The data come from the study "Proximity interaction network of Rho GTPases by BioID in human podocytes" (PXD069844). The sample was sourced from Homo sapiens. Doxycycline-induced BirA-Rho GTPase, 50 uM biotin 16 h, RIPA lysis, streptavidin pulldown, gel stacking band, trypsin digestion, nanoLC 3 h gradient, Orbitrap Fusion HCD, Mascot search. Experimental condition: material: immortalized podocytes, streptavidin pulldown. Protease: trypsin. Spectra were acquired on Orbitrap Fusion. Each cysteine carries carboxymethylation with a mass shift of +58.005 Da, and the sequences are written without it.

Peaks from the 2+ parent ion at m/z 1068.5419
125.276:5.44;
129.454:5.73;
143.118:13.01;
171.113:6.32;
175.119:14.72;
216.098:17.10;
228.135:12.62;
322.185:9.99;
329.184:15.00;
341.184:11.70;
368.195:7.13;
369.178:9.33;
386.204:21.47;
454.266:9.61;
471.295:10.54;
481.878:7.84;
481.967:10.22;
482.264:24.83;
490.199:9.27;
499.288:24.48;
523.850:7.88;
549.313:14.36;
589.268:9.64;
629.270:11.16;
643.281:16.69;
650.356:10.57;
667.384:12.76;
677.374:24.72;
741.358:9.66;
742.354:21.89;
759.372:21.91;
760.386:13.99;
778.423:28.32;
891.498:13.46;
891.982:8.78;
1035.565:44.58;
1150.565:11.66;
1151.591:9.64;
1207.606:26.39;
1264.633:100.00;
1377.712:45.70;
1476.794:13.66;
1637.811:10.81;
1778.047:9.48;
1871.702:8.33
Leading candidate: GITNLCVIGGDGSLTGANLFR 0.50 / GITNLCVIGGDGSLTGANIFR 0.50
The sequence fits with Ile and with Leu.
Observed mass: 2135.069 Da
Interpreted peaks for the first candidate: 143.118 -> a2 | 171.113 -> b2 | 175.119 -> y1 | 216.098 -> internal TN | 228.135 -> internal NL | 322.185 -> y2 | 329.184 -> internal ITN | 368.195 -> b4-H2O | 369.178 -> b4-NH3 | 386.204 -> b4 | 471.295 -> a5 | 482.264 -> b5-NH3 | 490.199 -> internal TNLC | 499.288 -> b5 | 549.313 -> y4 | 643.281 -> b6-NH3 | 677.374 -> y6 | 741.358 -> b7-H2O | 742.354 -> b7-NH3 | 759.372 -> b7 | 778.423 -> y7 | 891.498 -> y8 | 1035.565 -> y10 | 1207.606 -> y12 | 1264.633 -> y13 | 1377.712 -> y14 | 1476.794 -> y15 | 1637.811 -> y16